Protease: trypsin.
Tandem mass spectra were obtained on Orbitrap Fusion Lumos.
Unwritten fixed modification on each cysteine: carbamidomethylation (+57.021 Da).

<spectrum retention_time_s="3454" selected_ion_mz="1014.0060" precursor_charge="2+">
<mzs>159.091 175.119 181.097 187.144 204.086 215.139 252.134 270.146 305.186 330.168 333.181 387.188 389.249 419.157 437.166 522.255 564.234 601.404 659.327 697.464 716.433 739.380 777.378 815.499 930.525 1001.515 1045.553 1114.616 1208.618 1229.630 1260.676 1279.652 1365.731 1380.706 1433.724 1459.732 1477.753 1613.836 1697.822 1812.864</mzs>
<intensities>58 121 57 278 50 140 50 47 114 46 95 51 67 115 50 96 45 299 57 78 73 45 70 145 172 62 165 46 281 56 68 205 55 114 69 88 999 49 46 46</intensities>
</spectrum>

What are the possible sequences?
SIEGYPTAYDDVDLVTIR (0.99)

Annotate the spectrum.
mz,ion
175.119,y1
187.144,int. TI-CO
215.139,int. TI
252.134,int. PTA-H2O
270.146,int. PTA
330.168,b3
387.188,b4
389.249,y3
601.404,y5
716.433,y6
739.380,y13++
815.499,y7
930.525,y8
1045.553,y9
1208.618,y10
1279.652,y11
1380.706,y12
1459.732,y13-H2O
1477.753,y13
1697.822,y15

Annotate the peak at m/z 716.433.
You are looking at y6 at m/z 716.433, which corresponds to the last 6 residues (DLVTIR), charge 1+.

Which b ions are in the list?
b3 and b4.

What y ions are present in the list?
y1, y3, y5, y6, y7, y8, y9, y10, y11, y12, y13 and y15.